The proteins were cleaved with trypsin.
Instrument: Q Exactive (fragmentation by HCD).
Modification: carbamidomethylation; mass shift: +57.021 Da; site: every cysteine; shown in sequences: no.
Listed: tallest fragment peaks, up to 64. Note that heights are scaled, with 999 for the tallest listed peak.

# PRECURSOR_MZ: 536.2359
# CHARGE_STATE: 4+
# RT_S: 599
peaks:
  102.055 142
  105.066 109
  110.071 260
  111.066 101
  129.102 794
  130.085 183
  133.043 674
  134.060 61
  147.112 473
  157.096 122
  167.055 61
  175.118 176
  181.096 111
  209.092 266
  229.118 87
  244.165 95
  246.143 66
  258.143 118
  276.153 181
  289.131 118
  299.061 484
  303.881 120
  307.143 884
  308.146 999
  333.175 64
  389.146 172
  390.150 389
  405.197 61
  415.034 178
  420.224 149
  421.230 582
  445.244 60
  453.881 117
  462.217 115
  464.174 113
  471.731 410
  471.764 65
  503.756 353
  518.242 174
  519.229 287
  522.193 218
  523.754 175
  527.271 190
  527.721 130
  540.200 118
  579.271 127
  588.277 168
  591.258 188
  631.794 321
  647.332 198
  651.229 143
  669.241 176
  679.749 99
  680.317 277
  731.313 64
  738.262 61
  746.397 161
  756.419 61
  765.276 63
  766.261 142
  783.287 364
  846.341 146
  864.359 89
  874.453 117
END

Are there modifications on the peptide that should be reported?
No reportable modification.

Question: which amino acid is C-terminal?
Lysine (K).

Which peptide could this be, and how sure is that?
EAHSDENPSEGDGAVNKEEK
Probability: 0.99

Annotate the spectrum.
147.112 (y1); 276.153 (y2); 405.197 (y3); 647.332 (y5); 746.397 (y6); 874.453 (y8); 523.754 (y10++); 588.277 (y11++); 631.794 (y12++); 680.317 (y13++); 453.881 (y13+++); 540.200 (b5); 669.241 (b6); 783.287 (b7); 129.102 (y1-H2O); 130.085 (y1-NH3); 258.143 (y2-H2O); 579.271 (y11-H2O++); 522.193 (b5-H2O); 651.229 (b6-H2O); 765.276 (b7-H2O); 766.261 (b7-NH3); 102.055 (a1); 110.071 (imm. H)

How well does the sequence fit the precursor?
From the calculated m/z, 536.2359, an error of 0.0 ppm follows.